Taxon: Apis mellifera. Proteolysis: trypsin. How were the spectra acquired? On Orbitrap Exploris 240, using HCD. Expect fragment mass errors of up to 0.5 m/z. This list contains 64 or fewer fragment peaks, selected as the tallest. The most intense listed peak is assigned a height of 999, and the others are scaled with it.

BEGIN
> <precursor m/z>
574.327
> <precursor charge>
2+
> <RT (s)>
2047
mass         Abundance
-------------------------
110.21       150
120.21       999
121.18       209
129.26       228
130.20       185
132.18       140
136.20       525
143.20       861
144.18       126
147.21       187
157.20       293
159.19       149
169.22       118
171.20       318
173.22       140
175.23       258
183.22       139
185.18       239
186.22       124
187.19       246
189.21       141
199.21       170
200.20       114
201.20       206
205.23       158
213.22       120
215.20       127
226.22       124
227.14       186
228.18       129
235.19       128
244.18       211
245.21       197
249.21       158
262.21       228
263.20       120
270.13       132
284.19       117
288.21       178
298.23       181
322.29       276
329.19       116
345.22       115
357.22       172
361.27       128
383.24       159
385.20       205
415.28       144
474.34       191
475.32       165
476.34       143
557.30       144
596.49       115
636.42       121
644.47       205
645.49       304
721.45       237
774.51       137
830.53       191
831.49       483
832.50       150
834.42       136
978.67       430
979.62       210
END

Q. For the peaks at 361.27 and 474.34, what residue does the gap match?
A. With a residue mass of 113.08, leucine or isoleucine (L/I) matches the gap of 113.07.

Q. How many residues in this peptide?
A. 11 amino acid residues.

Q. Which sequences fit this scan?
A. AVFGEGILVSR
Match probability: 0.99
Not ruled out: nothing close

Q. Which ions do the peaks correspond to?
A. 120.21 (immonium F) | 143.20 (a2) | 157.20 (y1-H2O) | 171.20 (b2) | 175.23 (y1) | 244.18 (y2-H2O) | 262.21 (y2) | 357.22 (b4-H2O) | 361.27 (y3) | 474.34 (y4) | 644.47 (y6) | 830.53 (y8)

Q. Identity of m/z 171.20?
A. m/z 171.20 = b2; the first 2 residues (AV), charge 1+.

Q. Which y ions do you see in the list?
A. y1, y2, y3, y4, y6 and y8.

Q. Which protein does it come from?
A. Tenascin-like protein (LOC410739, A0A7M7IE49), residues 3159 to 3169.